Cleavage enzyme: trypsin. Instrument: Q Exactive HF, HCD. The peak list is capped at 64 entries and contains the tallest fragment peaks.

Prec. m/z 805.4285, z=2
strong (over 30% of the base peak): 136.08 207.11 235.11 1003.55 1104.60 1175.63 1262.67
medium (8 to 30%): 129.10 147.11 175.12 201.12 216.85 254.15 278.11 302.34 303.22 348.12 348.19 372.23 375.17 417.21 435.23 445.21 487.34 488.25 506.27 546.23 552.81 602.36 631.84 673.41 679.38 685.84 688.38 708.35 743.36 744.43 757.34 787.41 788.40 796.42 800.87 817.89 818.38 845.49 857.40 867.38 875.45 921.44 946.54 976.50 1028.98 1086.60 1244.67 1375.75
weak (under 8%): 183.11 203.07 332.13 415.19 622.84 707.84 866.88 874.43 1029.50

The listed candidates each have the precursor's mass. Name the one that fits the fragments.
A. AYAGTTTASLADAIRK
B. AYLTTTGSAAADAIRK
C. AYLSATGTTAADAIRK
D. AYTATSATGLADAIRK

AYLSATGTTAADAIRK, candidate C. Looking at matched b and y ions, we get 8 for A, 13 for B, 20 for C and 8 for D.

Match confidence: secure
Interpreted peaks: y1-18 at 129.10; imm Y at 136.08; y1 at 147.11; int. LS-18 at 183.11; int. LS at 201.12; a2 at 207.11; b2 at 235.11; y2 at 303.22; b3 at 348.19; b4-18 at 417.21; b4 at 435.23; y4 at 487.34; b5-18 at 488.25; b5 at 506.27; y11^2 at 552.81; y5 at 602.36; y13-18^2 at 622.84; y13^2 at 631.84; y6 at 673.41; y14-18^2 at 679.38; y14^2 at 688.38; y7 at 744.43; parent-18^2 at 796.42; y8 at 845.49; y9 at 946.54; y10 at 1003.55; y11-18 at 1086.60; y11 at 1104.60; y12 at 1175.63; y13-18 at 1244.67; y13 at 1262.67; y14 at 1375.75